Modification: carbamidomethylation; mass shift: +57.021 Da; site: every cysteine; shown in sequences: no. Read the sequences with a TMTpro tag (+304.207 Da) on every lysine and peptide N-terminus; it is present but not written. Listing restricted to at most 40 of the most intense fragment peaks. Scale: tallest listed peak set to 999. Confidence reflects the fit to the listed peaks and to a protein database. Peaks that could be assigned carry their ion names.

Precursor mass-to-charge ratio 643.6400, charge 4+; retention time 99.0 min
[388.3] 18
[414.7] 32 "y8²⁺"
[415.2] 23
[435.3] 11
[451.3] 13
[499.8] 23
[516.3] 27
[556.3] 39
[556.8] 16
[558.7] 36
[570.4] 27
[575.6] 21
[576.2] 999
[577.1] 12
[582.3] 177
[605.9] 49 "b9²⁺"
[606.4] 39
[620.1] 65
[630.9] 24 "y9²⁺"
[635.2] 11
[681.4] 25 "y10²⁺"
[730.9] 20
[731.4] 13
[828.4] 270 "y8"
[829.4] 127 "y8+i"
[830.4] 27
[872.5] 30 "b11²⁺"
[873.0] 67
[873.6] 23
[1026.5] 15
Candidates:
1. AGIPLIEIVTKPIEGAGER (strong, 90%)
PTMs: only the fixed ones
Precursor error: +0.6 ppm
Share of listed intensity explained: 24%
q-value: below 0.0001
Source protein: Aspartyl/glutamyl-tRNA(Asn/Gln) amidotransferase subunit B (gatB, A0A291QGN3)
Position in protein: 168-186
Species: Streptomyces formicae
Measured neutral mass: 2570.531 Da
Residues the ladder does not order: A1-V9, P12-R19

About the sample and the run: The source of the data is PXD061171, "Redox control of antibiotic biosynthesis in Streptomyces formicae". The sample was obtained from Streptomyces formicae. The sample: material: whole-cell biomass; medium: SFM agar; time: 5 days growth. Proteolysis: trypsin. Setup: Orbitrap Eclipse, CID. Fragments were measured at unit resolution, so match them within 0.5 m/z.